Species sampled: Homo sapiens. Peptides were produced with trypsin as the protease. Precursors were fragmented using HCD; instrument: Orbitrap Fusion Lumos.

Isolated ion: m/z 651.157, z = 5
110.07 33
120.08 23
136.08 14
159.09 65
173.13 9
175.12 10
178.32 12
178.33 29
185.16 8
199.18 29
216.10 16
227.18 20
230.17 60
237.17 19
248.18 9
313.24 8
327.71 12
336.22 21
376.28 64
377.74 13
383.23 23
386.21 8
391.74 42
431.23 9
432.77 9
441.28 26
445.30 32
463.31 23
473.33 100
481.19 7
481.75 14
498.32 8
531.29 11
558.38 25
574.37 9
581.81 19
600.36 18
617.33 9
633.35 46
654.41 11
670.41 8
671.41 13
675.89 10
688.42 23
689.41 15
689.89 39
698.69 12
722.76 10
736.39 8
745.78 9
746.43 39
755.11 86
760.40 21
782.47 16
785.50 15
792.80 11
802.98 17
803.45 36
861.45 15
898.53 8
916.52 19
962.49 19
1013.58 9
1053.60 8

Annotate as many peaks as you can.
y1+ +K[TMT6plex] at 376.28, y2+ +S at 463.31, y3+ +H at 600.36, y4+ +C[Carbamidomethyl] at 760.40, y5+ +T at 861.45, y5++ at 431.23, y6+ +T at 962.49, y6++ at 481.75, y7++ +V at 531.29, y8++ +T at 581.81, y9++ +A at 617.33, b2+ +SK[TMT6plex] at 445.30, b3+ +I at 558.38, b10++ at 633.35, b11++ +L at 689.89, b12++ +L at 746.43, b13++ +L at 802.98, NATV internal at 386.21, PMHD internal at 481.19, immonium H at 110.07, immonium W at 159.09, tag ion at 230.17

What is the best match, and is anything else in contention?
SK[TMT6plex]IVGAPMHDLLLWNNATVTTC[Carbamidomethyl]HSK[TMT6plex], probability 0.99

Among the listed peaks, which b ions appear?
b2, b3, b10, b11, b12 and b13.

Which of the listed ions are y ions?
y1, y2, y3, y4, y5, y6, y7, y8 and y9.

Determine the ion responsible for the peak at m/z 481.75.
The ion y6++ accounts for m/z 481.75: the last 6 residues (TTCHSK), charge 2+.